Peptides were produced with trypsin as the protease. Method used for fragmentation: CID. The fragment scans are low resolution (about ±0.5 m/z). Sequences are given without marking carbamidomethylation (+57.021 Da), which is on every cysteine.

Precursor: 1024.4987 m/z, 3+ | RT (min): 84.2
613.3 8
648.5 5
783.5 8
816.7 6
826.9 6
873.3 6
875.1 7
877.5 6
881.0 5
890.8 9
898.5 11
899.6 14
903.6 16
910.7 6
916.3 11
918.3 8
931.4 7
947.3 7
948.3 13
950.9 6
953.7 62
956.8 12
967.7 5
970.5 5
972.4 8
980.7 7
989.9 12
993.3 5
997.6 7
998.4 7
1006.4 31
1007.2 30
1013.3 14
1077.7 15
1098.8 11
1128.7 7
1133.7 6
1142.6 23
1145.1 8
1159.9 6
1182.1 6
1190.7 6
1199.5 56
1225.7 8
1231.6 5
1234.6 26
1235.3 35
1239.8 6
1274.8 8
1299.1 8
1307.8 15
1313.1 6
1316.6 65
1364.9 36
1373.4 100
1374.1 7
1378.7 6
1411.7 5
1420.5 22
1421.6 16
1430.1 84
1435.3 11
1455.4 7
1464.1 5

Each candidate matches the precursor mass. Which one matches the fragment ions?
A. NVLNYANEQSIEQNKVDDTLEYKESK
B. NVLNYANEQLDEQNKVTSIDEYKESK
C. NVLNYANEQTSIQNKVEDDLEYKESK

Option B: NVLNYANEQLDEQNKVTSIDEYKESK. b and y ions matched to peaks: 14 for A, 17 for B and 10 for C.

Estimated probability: 99%
Matched peaks: y6 (783.5), y7 (898.5), y9 (1098.8), y15(2+) (899.6), y16(2+) (956.8), y18(2+) (1077.7), y21(2+) (1234.6), y22(2+) (1316.6), y23(2+) (1373.4), y24(2+) (1430.1), y24(3+) (953.7), b11 (1274.8), b20(2+) (1145.1), y10 or y20(2+) (1199.5)